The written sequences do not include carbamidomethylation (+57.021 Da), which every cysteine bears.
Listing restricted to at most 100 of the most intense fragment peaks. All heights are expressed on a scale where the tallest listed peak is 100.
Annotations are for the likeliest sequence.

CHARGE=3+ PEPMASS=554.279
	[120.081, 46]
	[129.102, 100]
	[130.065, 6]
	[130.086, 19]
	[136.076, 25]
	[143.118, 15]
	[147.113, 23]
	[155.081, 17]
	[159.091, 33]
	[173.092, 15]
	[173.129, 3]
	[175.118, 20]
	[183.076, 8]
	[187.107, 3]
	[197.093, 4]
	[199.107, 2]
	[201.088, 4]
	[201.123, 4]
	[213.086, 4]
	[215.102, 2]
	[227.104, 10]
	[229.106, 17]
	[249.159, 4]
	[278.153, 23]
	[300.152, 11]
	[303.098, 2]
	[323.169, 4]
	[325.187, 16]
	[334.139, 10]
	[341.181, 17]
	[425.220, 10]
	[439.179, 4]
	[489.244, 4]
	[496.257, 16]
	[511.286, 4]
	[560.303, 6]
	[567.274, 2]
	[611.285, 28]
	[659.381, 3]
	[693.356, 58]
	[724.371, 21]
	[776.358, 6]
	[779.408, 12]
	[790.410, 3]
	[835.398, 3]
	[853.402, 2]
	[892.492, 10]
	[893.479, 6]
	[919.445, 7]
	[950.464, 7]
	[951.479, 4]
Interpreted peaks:
- Imm-F, 120.081
- y1-H2O, 129.102
- y1-NH3, 130.086
- y1, 147.113
- a2, 173.092
- b2-H2O, 183.076
- PE-CO internal, 199.107
- b2, 201.088
- PD internal, 213.086
- PE internal, 227.104
- y2, 278.153
- IDA internal, 300.152
- DAF internal, 334.139
- KPD internal, 341.181
- y3, 425.220
- PDPE internal, 439.179
- y4, 496.257
- y5, 611.285
- b7-H2O, 693.356
- y6, 724.371
- b8-H2O, 790.410
- y7-H2O, 835.398
- y7, 853.402
- b9-H2O, 919.445
- y8, 950.464
Plausible peptides:
  EAGIKPDPEIDAFMK (confident)
Chemical formula: C74H117N17O24S
Calculated monoisotopic mass: 1659.8178 Da
Intensity explained: 66%
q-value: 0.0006
From protein: ABC transporter G family member 34 (ABCG34, Q7PC87)
Protein positions: 293-307
Species: Arabidopsis thaliana

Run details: Sample from Arabidopsis thaliana. Conditions of this sample: strain: Col-0; material: roots; treatment: naphthyl acetic acid; dose: 5 µM; time: 3 days after treatment (17 days growth); medium: 0.3x Murashige and Skoog, 1% sucrose, liquid; extract: anti-GFP co-immunoprecipitation of crosslinked microsomes. Digestion of the proteins employed trypsin. The instrument in this experiment was Q Exactive.